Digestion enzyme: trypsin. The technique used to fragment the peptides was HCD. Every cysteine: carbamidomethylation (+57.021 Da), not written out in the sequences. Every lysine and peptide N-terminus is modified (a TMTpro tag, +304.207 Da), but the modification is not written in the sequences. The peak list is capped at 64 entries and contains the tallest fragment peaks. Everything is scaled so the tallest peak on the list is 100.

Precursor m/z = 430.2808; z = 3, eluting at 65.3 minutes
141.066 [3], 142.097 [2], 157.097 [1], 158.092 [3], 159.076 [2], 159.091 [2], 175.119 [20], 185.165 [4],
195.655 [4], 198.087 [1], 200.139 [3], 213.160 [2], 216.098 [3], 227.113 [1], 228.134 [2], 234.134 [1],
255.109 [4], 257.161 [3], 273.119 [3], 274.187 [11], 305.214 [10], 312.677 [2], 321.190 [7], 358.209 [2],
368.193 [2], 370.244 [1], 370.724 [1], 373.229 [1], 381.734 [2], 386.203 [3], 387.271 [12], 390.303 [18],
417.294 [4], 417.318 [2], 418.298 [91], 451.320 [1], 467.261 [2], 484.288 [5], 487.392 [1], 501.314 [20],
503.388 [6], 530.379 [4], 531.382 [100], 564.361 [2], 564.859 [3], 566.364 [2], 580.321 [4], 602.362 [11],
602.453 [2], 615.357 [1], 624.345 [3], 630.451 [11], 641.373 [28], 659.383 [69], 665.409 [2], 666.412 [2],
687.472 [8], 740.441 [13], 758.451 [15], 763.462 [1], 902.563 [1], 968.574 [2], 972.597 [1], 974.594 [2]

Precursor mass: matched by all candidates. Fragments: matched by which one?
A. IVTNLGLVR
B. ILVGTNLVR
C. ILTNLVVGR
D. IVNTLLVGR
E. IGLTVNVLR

ILVGTNLVR (B).

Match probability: 99%
Ion assignments: 141.07 is internal GT-H2O | 157.10 is internal VG | 158.09 is y1-NH3 | 159.08 is internal GT | 175.12 is y1 | 185.17 is internal LV-CO | 198.09 is internal TN-H2O | 200.14 is internal NL-CO | 213.16 is internal LV | 216.10 is internal TN | 228.13 is internal NL | 255.11 is internal GTN-H2O | 257.16 is y2-NH3 | 273.12 is internal GTN | 274.19 is y2 | 305.21 is whole tag | 321.19 is y6-H2O^2 | 370.24 is y3-NH3 | 370.72 is y7-H2O^2 | 386.20 is internal GTNL | 387.27 is y3 | 390.30 is a1 | 418.30 is b1 | 484.29 is y4-NH3 | 501.31 is y4 | 503.39 is a2 | 531.38 is b2 | 602.36 is y5 | 602.45 is a3 | 630.45 is b3 | 641.37 is y6-H2O | 659.38 is y6 | 687.47 is b4 | 740.44 is y7-H2O | 758.45 is y7 | 902.56 is b6